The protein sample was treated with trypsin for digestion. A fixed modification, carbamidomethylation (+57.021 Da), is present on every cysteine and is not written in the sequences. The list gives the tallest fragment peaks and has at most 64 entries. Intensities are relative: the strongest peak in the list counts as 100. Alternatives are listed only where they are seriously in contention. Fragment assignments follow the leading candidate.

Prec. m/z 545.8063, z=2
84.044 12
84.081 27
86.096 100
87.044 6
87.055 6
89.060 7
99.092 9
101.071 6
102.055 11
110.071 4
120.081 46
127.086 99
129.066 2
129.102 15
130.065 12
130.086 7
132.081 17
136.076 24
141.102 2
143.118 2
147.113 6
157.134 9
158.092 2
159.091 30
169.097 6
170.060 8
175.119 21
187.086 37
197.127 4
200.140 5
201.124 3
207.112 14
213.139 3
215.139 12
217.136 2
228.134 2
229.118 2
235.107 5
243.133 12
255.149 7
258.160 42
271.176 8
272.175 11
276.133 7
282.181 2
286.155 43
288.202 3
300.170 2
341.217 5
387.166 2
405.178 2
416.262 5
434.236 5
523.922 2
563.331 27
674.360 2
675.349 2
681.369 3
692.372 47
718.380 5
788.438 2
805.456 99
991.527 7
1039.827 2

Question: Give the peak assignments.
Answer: Imm-E-H2O = 84.044, Imm-L/I = 86.096, Imm-Q = 101.071, Imm-E = 102.055, Imm-F = 120.081, y1-NH3 = 158.092, Imm-W = 159.091, y1 = 175.119, int(LE-CO) = 215.139, int(LE) = 243.133, a2 = 258.160, y2-NH3 = 271.176, int(WL-CO) = 272.175, int(FQ) = 276.133, b2 = 286.155, y2 = 288.202, int(WL) = 300.170, int(EFQ-H2O) = 387.166, int(EFQ) = 405.178, y3 = 416.262, y4 = 563.331, y5-H2O = 674.360, b5 = 675.349, y5 = 692.372, y6 = 805.456, y7 = 991.527

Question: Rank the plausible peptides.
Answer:
#1 VWLEFQIR (very high, 99%)

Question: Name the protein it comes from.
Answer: Outer membrane beta-barrel protein HofC (BB432_07690, A0AAX0RIE3, Helicobacter pylori), residues 463 to 470; number of other genes with the same peptide: 18.

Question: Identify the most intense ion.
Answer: m/z 86.096 is labelled Imm-L/I, which refers to the immonium ion of leucine or isoleucine.

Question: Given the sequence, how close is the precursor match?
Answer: Computed m/z 545.8058, giving +0.9 ppm error.

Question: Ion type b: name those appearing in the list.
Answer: b2 and b5.